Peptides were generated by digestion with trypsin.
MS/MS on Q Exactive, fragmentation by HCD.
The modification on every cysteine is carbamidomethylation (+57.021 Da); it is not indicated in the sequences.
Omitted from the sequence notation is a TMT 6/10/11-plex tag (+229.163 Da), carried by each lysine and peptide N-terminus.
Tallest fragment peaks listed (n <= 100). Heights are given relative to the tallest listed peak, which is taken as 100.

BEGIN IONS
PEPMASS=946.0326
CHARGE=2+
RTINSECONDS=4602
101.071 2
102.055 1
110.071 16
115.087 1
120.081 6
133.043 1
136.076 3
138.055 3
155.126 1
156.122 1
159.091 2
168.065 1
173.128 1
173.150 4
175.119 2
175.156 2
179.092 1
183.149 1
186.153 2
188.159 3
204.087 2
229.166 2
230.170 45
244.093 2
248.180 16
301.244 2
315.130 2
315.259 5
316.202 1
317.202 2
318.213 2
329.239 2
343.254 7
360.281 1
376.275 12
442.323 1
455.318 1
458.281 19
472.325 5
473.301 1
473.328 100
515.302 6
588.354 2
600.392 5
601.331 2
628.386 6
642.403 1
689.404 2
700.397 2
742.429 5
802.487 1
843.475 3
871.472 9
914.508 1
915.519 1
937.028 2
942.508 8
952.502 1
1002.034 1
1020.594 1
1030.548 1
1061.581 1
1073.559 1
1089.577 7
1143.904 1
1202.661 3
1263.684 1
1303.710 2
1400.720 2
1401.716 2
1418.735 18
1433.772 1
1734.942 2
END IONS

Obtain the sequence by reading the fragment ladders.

With m/z 946.0326 and charge 2+, the precursor has a neutral mass of 1890.051 Da.

y ladder from the C-terminus, baseline water + proton = 19.018:
y1 376.275: +357.257 = K(+229.16)
y2 473.328: +97.053 = P
y3 588.354: +115.026 = D
y4 689.404: +101.050 = T
y5 802.487: +113.083 = L/I
y7 1020.594: +218.107 = a gap (could be A + F, in either order)
y9 1263.684: +243.090 = a gap (could be D + Q, or E + N, or G + W, in either order)
y11 1433.772: +170.088 = a gap (could be A + V, or G + L/I, in either order)
MH+ minus the last y ion: 457.29 = a gap (could be D + L/I, or E + V, after taking off the terminal +229.16, in either order)

b series | from N-terminus | start H+ (1.007):
b1 343.254: +342.247 = L/I with the terminal +229.16
b2 458.281: +115.027 = possibly D
b3 515.302: +57.021 = G
b4 628.386: +113.084 = L/I
b5 742.429: +114.043 = N
b6 871.472: +129.043 = E
b7 942.508: +71.036 = A
b8 1089.577: +147.069 = F
b9 1202.661: +113.084 = L/I
b10 1303.710: +101.049 = T
b11 1418.735: +115.025 = D
How far from the last b ion to MH+ minus water? 454.31 = a gap (could be K(+229.16) + P, in either order)

From these steps alone: L[115.027 Da]GLNEAFLTDPK. I and L are not distinguished.

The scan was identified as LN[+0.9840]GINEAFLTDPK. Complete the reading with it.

N[+0.9840] accounts for the 115.027 gap (calc. 115.027).
The peptide's calculated mass is 1890.050 Da.

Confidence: 99%
Peak assignments:
m/z 102.055: imm E
m/z 120.081: imm F
m/z 230.170: tag ion
m/z 244.093: int NE
m/z 315.130: int NEA
m/z 315.259: a1
m/z 343.254: b1
m/z 376.275: y1
m/z 455.318: y2-H2O
m/z 458.281: b2
m/z 473.328: y2
m/z 515.302: b3
m/z 588.354: y3
m/z 600.392: a4
m/z 628.386: b4
m/z 689.404: y4
m/z 742.429: b5
m/z 802.487: y5
m/z 843.475: a6
m/z 871.472: b6
m/z 914.508: a7
m/z 937.028: p-H2O++
m/z 942.508: b7
m/z 1020.594: y7
m/z 1061.581: a8
m/z 1089.577: b8
m/z 1202.661: b9
m/z 1263.684: y9
m/z 1303.710: b10
m/z 1400.720: b11-H2O
m/z 1401.716: b11-NH3
m/z 1418.735: b11
m/z 1433.772: y11